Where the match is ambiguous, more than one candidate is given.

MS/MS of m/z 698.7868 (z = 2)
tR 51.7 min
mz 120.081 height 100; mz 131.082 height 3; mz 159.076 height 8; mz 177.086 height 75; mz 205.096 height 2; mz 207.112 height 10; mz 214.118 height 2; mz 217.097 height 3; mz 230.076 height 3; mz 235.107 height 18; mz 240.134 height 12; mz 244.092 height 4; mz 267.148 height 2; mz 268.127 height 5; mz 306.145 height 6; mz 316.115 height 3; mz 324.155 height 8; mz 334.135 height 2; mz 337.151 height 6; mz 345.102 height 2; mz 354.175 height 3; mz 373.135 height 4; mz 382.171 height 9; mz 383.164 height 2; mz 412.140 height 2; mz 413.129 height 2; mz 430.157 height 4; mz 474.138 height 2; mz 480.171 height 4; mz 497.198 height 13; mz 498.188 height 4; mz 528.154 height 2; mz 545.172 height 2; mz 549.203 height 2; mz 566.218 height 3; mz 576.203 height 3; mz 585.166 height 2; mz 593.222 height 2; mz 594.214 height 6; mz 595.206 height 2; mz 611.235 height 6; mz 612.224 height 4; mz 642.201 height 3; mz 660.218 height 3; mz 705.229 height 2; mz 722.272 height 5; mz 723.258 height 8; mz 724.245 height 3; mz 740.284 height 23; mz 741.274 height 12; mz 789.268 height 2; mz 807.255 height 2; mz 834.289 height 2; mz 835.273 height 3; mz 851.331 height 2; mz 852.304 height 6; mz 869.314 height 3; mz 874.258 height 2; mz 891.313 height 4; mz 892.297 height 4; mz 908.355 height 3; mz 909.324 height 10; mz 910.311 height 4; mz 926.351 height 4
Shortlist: {"(pyro)-QGVNDNEEGFFSA": 0.99}
Mods: cyclisation to pyroglutamate on the N-terminus
Chemical formula: C60H81N15O24
Calculated monoisotopic mass: 1395.5579 Da
Error: +0.8 ppm
Intensity explained: 79%
Bonds covered: 9 of 12
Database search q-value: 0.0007
Source protein: Fibrinogen beta chain (FGB, P02675)
Location: 31-43
Species: Homo sapiens
Neutral mass: 1395.559 Da
Peak identities: 177.086 (y2 +SA); 324.155 (y3 +F); 268.127 (b3 +(pyro)-QGV); 382.171 (b4 +N); 497.198 (b5 +D); 611.235 (b6 +N); 740.284 (b7 +E); 869.314 (b8 +E); 926.351 (b9 +G); 159.076 (y2-18); 306.145 (y3-18); 480.171 (b5-17); 593.222 (b6-18); 594.214 (b6-17); 722.272 (b7-18); 723.258 (b7-17); 851.331 (b8-18); 852.304 (b8-17); 909.324 (b9-17); 240.134 (a3); 354.175 (a4); 205.096 (int. GF); 207.112 (int. FS-28); 214.118 (int. VN); 217.097 (int. FS-18); 230.076 (int. ND); 235.107 (int. FS); 244.092 (int. NE); 316.115 (int. EEG); 373.135 (int. NEE); 430.157 (int. NEEG); 120.081 (imm(F))

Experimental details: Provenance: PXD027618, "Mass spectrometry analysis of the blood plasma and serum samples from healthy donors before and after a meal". The sample was obtained from Homo sapiens. Conditions of this sample: material: blood serum; clinical group: healthy; extract: endogenous peptides (below 10 kDa ultrafiltrate, C18 desalted). Peptides analyzed as is, no protease digest. Measured on Q Exactive HF.